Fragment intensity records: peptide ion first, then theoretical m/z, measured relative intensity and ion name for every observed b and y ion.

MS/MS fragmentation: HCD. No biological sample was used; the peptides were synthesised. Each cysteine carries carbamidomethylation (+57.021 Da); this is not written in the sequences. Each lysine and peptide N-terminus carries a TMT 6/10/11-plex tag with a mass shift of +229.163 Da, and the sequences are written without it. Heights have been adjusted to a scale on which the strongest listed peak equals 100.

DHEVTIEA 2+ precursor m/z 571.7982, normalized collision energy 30
219.10 11 y2
332.18 4 y3
345.20 4 b1
355.69 46 b4 2+
406.21 100 b5 2+
462.75 12 b6 2+
482.26 11 b2
527.27 27 b7 2+
611.30 23 b3
710.37 23 b4
811.41 27 b5
924.50 7 b6

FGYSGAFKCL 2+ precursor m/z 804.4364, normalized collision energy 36
292.13 9 y2
377.24 100 b1
434.26 73 b2
597.32 56 b3
649.39 52 y3
658.87 59 b8 2+
684.36 31 b4
738.89 26 b9 2+
741.38 28 b5
796.46 38 y4
812.41 49 b6
867.50 13 y5
924.52 33 y6
959.48 28 b7
1011.55 42 y7
1174.61 14 y8
1231.63 52 y9

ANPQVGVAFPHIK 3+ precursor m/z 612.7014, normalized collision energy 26
313.71 17 y3 2+
362.24 100 y4 2+
376.28 26 y1
415.25 9 b2
435.77 17 y5 2+
471.29 9 y6 2+
489.36 22 y2
549.34 4 y8 2+
626.42 17 y3
640.36 9 b4
674.37 13 b11 2+
711.43 4 y11 2+
723.47 78 y4
730.91 13 b12 2+
739.43 9 b5
796.45 22 b6
870.54 13 y5
895.52 9 b7
941.58 9 y6
966.56 26 b8
1113.63 35 b9